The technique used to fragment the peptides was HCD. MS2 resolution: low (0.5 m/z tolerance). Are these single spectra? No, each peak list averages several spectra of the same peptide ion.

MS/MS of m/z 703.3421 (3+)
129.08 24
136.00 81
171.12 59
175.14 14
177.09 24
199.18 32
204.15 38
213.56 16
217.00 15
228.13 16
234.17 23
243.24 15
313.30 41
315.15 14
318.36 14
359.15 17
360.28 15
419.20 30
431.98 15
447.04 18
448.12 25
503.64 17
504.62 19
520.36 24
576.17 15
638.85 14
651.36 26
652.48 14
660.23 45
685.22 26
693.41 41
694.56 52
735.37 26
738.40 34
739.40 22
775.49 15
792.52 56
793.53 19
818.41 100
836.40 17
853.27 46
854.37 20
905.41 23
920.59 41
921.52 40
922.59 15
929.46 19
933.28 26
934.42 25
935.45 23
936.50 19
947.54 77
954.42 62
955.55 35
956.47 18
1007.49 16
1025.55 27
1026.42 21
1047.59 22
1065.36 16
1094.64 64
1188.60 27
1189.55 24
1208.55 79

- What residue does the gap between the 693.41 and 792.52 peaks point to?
  Difference 99.11, in line with valine (V) (residue mass 99.07).

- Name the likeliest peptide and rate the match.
  GFNKFVVQYATDSMTSQGK
Confidence in the match: firm, 99%

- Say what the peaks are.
  129.08 -> y1-18; 136.00 -> Imm-Y; 177.09 -> a2; 204.15 -> y2; 419.20 -> y4; 520.36 -> y5; 651.36 -> y6; 652.48 -> y6 iso1; 693.41 -> b6; 738.40 -> y7; 775.49 -> b7-17; 792.52 -> b7; 793.53 -> b7 iso1; 836.40 -> y8-17 or b15-18^2; 853.27 -> y8; 854.37 -> y8 iso1; 920.59 -> b8; 954.42 -> y9; 955.55 -> y9 iso1; 1007.49 -> y10-18; 1025.55 -> y10; 1026.42 -> y10 iso1; 1188.60 -> y11; 1189.55 -> y11 iso1

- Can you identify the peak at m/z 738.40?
  Identity of m/z 738.40: y7 - the last 7 residues (SMTSQGK), charge 1+.

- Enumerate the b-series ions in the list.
  b6, b7 and b8.

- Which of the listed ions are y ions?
  y2, y4, y5, y6, y7, y8, y9, y10 and y11.